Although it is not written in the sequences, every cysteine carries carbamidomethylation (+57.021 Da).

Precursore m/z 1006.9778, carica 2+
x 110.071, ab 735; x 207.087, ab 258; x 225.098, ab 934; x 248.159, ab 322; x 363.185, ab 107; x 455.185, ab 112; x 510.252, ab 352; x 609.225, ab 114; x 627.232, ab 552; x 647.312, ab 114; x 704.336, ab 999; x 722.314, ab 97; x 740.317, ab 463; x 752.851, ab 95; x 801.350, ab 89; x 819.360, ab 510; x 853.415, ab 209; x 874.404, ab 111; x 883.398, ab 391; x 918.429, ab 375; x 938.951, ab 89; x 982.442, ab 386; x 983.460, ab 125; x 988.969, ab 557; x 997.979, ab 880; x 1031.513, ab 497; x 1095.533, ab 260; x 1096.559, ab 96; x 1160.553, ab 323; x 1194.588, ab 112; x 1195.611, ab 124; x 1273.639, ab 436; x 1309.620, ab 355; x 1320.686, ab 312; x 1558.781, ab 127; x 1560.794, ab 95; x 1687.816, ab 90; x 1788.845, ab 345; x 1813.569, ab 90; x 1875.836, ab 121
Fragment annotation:
  704.336 y6
  225.098 b2
  997.979 prec-H2O++
  110.071 immonium H
  627.232 b6
  819.360 y7
  1031.513 y9
  740.317 b7
  1273.639 y11
  883.398 b16++
  982.442 b9
  918.429 y8
  1309.620 b12
  510.252 y4
  1788.845 y16
  1160.553 y10
  248.159 y2
  1095.533 b10
  207.087 b2-H2O
  1558.781 y14
  609.225 b6-H2O
  647.312 y5
  1194.588 b11
  455.185 b4
  874.404 b16-H2O++
  363.185 y3
  722.314 b7-H2O
  1687.816 y15
  801.350 y7-H2O
Candidate: HSTEGDILELVDGHFDTK
Confidence in the match: 99%
Other contenders: none found
PTMs: none
Calculated monoisotopic mass: 2011.9487 Da
Precursor error: -3.8 ppm
Matched intensity: 85%
Cleavages seen: 14 of 17
Source protein: Enolase-phosphatase E1 (ENOPH1, Q9UHY7)
Neutral mass: 2011.941 Da

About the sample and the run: The biological source of the sample is Homo sapiens. Fragmentation type: HCD.